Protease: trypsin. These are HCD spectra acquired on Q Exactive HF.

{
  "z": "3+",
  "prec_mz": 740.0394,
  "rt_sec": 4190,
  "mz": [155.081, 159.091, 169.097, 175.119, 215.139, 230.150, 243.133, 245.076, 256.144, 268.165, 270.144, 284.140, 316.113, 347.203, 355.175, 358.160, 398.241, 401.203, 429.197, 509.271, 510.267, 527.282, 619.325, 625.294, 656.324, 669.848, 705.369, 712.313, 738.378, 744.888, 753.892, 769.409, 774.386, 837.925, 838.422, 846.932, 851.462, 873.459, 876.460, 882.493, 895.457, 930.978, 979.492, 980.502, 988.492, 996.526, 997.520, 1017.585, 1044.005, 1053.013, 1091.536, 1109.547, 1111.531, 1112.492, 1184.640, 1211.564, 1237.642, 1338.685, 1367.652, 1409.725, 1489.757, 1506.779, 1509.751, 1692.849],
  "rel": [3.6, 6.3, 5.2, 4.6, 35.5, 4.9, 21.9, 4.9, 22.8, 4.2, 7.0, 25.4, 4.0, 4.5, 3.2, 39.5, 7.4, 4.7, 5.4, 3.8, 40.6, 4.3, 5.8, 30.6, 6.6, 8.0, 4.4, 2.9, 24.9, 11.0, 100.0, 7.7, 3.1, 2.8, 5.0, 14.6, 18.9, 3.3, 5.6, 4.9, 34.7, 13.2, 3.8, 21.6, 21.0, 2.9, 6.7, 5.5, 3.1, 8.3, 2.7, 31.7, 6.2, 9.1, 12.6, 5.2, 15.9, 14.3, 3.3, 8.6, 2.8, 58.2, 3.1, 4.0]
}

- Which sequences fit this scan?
  LEDAPWPATKEELIDYATR (99%)

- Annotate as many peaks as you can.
  159.09: imm W
169.10: internal AP
175.12: y1+
215.14: a2+
230.15: internal TK
243.13: b2+
245.08: internal ED
256.14: internal PW-CO
270.14: internal PAT
284.14: internal PW
316.11: internal EDA
347.20: y3+
355.18: internal APW
358.16: b3+
398.24: internal PATK
401.20: a4+
429.20: b4+
510.27: y4+
527.28: internal PATKE
619.33: y10++
625.29: y5+
656.32: internal PATKEE
669.85: y11++
705.37: y12++
738.38: y6+
744.89: y13-H2O++
753.89: y13++
837.93: y14-H2O++
838.42: y14-NH3++
846.93: y14++
851.46: y7+
895.46: y15++
930.98: y16++
979.49: y17-H2O++
980.50: y8+
988.49: y17++
1044.01: y18-H2O++
1053.01: y18++
1109.55: p++
1237.64: y10+
1338.69: y11+
1367.65: b12+
1409.73: y12+
1489.76: y13-NH3+
1506.78: y13+
1692.85: y14+

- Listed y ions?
  y1, y3, y4, y5, y6, y7, y8, y10, y11, y12, y13, y14, y15, y16, y17 and y18.